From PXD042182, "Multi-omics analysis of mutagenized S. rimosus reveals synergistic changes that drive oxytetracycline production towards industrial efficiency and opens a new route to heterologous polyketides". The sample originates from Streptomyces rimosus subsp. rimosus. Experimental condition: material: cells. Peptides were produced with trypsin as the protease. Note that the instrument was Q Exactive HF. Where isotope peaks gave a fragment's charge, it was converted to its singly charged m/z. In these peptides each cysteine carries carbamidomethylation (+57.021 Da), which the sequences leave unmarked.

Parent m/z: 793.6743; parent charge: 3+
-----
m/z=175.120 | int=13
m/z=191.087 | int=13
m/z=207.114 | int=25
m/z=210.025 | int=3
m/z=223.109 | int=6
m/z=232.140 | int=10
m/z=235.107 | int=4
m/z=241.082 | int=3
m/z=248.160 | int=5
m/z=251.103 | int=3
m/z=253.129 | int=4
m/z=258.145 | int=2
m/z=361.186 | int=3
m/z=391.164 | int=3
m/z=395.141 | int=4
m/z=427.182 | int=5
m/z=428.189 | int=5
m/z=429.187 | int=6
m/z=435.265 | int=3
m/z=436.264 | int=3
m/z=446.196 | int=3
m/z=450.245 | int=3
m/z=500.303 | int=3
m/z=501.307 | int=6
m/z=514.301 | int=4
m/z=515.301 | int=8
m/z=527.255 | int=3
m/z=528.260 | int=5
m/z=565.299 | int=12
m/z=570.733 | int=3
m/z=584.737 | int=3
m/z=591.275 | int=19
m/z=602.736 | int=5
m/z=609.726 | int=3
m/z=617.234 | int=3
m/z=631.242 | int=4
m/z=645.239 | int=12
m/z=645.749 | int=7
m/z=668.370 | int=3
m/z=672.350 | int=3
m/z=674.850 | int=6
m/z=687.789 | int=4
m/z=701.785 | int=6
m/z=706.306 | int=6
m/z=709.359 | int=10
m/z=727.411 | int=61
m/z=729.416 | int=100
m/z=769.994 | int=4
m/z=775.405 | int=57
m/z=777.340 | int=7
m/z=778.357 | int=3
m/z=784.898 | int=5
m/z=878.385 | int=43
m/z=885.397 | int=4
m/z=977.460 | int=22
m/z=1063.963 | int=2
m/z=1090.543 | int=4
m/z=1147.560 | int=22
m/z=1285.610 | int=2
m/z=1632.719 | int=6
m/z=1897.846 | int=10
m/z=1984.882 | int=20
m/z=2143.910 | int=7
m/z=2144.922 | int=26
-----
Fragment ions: 175.120 [y1], 207.114 [a2], 232.140 [y2], 235.107 [b2], 361.186 [y3], 395.141 [b3], 591.275 [y5], 645.239 [b12++], 701.785 [b13++], 706.306 [y6], 769.994 [y21+++], 777.340 [y7], 878.385 [y8], 885.397 [y16++], 977.460 [y9], 1063.963 [y20-H2O++], 1090.543 [y10], 1147.560 [y11], 1632.719 [y15], 1897.846 [y18], 1984.882 [y19], 2144.922 [y20]
What it could be:
1. AYCSGAHSCTHGLVTADTEEGR, 0.99
PTMs: only the fixed ones | Formula: C95H147N31O37S2 | Theoretical neutral mass: 2378.0016 Da | Error: -0.2 ppm | Bond coverage: 16 of 21 | Protein's organism: Streptomyces rimosus